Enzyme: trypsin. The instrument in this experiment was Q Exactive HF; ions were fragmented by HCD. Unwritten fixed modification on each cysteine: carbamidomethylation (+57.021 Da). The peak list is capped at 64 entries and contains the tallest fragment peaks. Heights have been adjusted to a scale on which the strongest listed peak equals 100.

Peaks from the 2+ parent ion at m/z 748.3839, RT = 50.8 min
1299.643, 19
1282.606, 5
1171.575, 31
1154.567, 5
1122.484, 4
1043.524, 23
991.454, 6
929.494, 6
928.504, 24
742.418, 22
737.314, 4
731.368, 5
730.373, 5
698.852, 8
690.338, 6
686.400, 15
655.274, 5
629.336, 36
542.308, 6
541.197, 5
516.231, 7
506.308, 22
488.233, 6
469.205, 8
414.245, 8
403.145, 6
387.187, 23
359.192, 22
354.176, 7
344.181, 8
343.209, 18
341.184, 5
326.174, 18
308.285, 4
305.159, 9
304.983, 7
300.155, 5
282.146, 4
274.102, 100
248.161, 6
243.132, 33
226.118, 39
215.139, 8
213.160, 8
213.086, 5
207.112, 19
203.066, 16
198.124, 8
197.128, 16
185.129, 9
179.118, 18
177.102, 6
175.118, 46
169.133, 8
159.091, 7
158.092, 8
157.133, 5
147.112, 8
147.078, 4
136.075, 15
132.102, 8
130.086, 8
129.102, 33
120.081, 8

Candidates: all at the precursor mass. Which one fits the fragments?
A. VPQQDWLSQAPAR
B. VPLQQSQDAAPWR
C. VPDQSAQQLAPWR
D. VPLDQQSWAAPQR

A, VPQQDWLSQAPAR.

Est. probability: 99%
Ion assignments:
y1 175.12
y3 343.21
y4 414.25
y5 542.31
y6 629.34
y7 742.42
y8 928.50
y9 1043.52
y10 1171.58
y11 1299.64
y12^2+ 698.85
b2 197.13
y1-17 158.09
y10-17 1154.57
y11-17 1282.61
y12-17^2+ 690.34
b2-18 179.12
a2 169.13
int(PQQ) 354.18
int(PQQD) 469.21
immonium W 159.09